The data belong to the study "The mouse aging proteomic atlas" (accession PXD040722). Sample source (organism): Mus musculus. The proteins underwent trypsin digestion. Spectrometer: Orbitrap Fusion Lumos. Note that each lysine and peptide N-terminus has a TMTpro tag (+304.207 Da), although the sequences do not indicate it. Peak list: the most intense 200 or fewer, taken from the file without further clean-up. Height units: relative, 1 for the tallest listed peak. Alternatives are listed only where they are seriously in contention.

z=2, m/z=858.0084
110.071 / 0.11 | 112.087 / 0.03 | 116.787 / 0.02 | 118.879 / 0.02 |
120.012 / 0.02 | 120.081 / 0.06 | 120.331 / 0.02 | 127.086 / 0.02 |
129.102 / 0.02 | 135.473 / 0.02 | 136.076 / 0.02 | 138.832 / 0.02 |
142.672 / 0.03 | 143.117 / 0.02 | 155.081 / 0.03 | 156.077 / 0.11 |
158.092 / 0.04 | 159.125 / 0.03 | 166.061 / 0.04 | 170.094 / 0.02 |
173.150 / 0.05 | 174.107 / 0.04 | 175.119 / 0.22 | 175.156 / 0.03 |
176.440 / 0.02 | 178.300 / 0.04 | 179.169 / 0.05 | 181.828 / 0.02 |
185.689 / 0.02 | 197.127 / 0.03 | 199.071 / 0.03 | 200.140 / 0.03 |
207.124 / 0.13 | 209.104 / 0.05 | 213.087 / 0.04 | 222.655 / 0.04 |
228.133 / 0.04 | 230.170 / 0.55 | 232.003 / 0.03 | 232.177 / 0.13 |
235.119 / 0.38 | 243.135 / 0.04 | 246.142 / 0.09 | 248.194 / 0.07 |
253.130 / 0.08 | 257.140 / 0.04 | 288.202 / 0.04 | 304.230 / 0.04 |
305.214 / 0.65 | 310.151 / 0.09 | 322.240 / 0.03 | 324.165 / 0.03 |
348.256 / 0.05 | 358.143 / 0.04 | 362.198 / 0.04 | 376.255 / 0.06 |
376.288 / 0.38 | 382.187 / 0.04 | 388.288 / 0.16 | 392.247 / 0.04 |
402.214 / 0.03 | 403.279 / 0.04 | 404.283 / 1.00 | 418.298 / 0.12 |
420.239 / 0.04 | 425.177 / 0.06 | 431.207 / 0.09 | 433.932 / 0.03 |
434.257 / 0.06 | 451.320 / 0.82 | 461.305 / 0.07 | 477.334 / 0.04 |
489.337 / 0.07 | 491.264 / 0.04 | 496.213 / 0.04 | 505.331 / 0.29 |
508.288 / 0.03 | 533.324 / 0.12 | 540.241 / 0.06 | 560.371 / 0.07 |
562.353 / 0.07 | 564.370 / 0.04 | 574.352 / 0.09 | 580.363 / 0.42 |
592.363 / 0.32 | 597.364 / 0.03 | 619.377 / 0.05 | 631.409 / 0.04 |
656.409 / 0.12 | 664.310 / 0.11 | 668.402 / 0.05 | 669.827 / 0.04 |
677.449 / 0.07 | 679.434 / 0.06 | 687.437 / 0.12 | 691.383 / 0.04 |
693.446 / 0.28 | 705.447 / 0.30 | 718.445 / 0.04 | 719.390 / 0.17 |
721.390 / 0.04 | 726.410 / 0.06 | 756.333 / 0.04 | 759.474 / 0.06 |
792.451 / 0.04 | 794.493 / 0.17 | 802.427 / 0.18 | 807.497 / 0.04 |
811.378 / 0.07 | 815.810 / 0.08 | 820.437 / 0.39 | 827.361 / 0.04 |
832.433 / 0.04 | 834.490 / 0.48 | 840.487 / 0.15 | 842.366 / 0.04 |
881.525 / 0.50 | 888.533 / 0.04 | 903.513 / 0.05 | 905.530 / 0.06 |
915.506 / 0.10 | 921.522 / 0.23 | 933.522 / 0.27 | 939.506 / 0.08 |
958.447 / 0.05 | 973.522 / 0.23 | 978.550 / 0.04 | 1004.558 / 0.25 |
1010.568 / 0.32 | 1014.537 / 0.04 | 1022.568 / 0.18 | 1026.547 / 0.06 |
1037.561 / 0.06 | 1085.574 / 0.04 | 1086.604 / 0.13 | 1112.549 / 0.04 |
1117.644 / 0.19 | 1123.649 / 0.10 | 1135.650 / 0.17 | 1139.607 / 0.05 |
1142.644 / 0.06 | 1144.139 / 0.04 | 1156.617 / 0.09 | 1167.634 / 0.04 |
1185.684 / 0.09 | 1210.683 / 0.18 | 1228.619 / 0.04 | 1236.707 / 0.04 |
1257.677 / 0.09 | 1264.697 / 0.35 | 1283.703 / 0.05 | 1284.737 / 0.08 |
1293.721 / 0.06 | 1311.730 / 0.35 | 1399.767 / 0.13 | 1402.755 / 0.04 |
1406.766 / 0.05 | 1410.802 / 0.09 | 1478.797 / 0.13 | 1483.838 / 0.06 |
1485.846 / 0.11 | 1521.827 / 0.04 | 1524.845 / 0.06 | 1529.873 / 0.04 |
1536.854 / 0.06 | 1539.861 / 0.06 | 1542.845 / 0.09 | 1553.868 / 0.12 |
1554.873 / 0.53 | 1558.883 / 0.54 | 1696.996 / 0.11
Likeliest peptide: VTSLESTLEK
Reliability: confident, 99%
PTMs: only the fixed ones
Formula: C63[13C]14H133N13[15N]4O25
Share of listed intensity explained: 44%
Cleavages seen: 9 of 9
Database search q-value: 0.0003
Peak assignments:
243.135 int(LE)
305.214 whole tag
376.288 a1
404.283 b1
451.320 y1
477.334 a2
505.331 b2
562.353 y2-H2O
564.370 a3
574.352 b3-H2O
580.363 y2
592.363 b3
677.449 a4
687.437 b4-H2O
693.446 y3
705.447 b4
794.493 y4
834.490 b5
881.525 y5
903.513 b6-H2O
921.522 b6
1004.558 b7-H2O
1010.568 y6
1022.568 b7
1117.644 b8-H2O
1123.649 y7
1135.650 b8
1210.683 y8
1236.707 a9
1264.697 b9
1293.721 y9-H2O
1311.730 y9